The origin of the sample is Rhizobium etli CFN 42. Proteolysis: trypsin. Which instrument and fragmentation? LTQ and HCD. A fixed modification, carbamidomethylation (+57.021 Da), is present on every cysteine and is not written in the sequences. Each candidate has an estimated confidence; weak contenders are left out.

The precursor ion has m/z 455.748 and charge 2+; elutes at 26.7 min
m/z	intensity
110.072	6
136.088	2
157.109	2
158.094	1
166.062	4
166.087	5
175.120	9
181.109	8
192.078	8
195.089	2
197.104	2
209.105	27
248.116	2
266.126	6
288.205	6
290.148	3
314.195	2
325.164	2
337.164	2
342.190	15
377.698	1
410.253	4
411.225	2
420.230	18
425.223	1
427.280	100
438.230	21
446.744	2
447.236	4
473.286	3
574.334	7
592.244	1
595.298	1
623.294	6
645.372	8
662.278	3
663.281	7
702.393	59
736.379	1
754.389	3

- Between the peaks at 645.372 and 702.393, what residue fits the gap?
  Between the peaks lies a gap of 57.021, matching glycine (G), for which the residue mass is 57.021.

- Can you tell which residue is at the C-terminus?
  Arginine, symbol R.

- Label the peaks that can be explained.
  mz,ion
175.120,y1 +R
473.286,y5
574.334,y6 +T
645.372,y7 +A
702.393,y8 +G
420.230,y9^2 +H
209.105,b2 +AH
266.126,b3 +G
337.164,b4 +A
736.379,b9
157.109,y1-H2O
158.094,y1-NH3
411.225,y9-H2O^2
181.109,a2
446.744,precursor-H2O^2
447.236,precursor-NH3^2
195.089,int(HG)
110.072,Imm-H

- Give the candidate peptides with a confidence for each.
  AHGATGAAVR
P(correct): 0.99
Alternatives: nothing close

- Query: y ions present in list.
  y1, y5, y6, y7, y8 and y9.

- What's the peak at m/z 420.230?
  The signal at m/z 420.230 is annotated y9^2: the last 9 residues (HGATGAAVR), charge 2+.